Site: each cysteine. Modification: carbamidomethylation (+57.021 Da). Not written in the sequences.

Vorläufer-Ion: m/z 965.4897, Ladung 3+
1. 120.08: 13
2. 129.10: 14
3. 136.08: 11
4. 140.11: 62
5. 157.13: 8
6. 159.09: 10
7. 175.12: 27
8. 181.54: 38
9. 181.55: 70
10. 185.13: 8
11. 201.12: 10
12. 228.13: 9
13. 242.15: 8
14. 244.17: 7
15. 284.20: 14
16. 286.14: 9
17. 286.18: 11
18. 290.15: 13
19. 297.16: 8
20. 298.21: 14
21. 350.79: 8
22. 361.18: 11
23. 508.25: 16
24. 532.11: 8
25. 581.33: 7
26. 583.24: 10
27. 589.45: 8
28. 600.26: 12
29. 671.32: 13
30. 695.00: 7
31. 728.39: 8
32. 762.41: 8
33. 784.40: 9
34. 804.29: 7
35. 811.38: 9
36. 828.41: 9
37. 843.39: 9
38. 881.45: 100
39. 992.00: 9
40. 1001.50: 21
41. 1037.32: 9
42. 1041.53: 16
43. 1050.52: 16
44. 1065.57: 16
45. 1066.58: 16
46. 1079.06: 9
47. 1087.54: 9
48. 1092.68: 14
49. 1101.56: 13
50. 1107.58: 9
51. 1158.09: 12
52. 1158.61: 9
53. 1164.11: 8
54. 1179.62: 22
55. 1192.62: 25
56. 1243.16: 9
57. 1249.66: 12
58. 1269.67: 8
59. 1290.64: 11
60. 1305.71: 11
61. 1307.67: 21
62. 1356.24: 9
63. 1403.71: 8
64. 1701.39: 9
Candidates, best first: {"GDLENAFLNLVQCIQNK(+56.03)PLYFADR": "high, 90%"}
Formula: C130H200N34O39S
Monoisotopic mass: 2893.4433 Da
Matched intensity: 36%
Bonds covered: 13 of 23
Source protein: Annexin A2 (ANXA2, P07355)
Taxon: Homo sapiens
Order taken from the database: G1-L3, E4-A6, F7-L10, V11-I14
Marked peaks: 120.08 F immonium; 136.08 Y immonium; 175.12 y1; 286.14 b3; 290.15 y2; 361.18 y3; 508.25 y4; 583.24 b6-NH3; 600.26 b6; 671.32 y5; 784.40 y6; 843.39 b8-NH3; 881.45 y7; 1065.57 y8; 1066.58 y8 isotope; 1087.54 b10; 1179.62 y9; 1290.64 y10-NH3; 1307.67 y10

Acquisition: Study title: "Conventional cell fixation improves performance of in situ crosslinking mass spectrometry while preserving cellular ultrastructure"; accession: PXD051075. The study's record names Escherichia coli and Homo sapiens. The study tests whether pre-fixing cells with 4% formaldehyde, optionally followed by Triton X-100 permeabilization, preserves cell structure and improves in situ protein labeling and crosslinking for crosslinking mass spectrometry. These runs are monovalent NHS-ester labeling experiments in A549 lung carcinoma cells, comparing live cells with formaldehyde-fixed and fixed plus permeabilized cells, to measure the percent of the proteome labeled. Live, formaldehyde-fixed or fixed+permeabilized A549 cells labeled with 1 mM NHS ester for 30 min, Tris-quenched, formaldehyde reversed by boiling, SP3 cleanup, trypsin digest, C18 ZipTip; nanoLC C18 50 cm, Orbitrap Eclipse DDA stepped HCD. Sample conditions: strain: A549; material: cells; treatment: no fixation; dose: 1 mM labeling reagent; time: 30 min labeling; medium: Ham's F-12K with 10% FBS. Proteins were digested with trypsin. Mass spectrometer Orbitrap Eclipse, fragmentation HCD.